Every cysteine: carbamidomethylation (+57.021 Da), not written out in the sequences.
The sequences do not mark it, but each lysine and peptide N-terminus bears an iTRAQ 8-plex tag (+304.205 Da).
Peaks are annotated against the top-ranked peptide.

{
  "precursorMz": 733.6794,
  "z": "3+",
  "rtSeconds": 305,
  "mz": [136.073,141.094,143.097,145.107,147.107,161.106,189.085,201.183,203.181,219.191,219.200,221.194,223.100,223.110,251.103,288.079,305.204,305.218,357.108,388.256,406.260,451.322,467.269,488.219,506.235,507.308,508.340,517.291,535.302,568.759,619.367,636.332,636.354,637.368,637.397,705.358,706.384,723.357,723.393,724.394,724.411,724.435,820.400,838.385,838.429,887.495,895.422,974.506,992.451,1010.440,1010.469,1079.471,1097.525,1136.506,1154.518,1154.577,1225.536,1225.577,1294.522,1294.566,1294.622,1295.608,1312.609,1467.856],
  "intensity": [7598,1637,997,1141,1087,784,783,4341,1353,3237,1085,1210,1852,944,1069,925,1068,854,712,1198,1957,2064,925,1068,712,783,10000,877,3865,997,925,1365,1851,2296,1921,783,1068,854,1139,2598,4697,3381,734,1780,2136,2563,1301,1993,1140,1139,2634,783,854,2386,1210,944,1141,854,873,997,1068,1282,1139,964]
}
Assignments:
- 136.073: imm Y
- 189.085: int TS
- 251.103: int SY
- 406.260: b1
- 451.322: y1
- 507.308: a2
- 508.340: y2
- 517.291: b2-H2O
- 535.302: b2
- 619.367: y3-H2O
- 636.354: b3
- 705.358: b4-H2O
- 723.393: b4
- 724.411: y4
- 820.400: b5-H2O
- 887.495: y5
- 895.422: b6
- 974.506: y6
- 992.451: b7-H2O
- 1010.469: b7
- 1079.471: b8-H2O
- 1136.506: b9-H2O
- 1154.518: b9
- 1225.536: b10
- 1294.566: b11-H2O
Candidates, best first:
1) TETSN[Deamidated]GDSGASYSEGK (confidence 0.98)
Modifications: deamidation on N5
Formula: C76[13C]14H143N23[15N]2O38
Intensity explained: 50%
Backbone bonds with an ion: 12 of 15
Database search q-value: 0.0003
Precursor neutral mass: 2198.016 Da
Order taken from the database: N5-G6, S8-G9, S13-E14

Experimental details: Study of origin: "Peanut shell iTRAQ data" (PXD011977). Sample: Arachis hypogaea. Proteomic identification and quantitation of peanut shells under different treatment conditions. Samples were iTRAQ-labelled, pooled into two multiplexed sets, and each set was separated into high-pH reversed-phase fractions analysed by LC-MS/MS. The proteins underwent trypsin digestion. The spectra were recorded on TripleTOF 5600.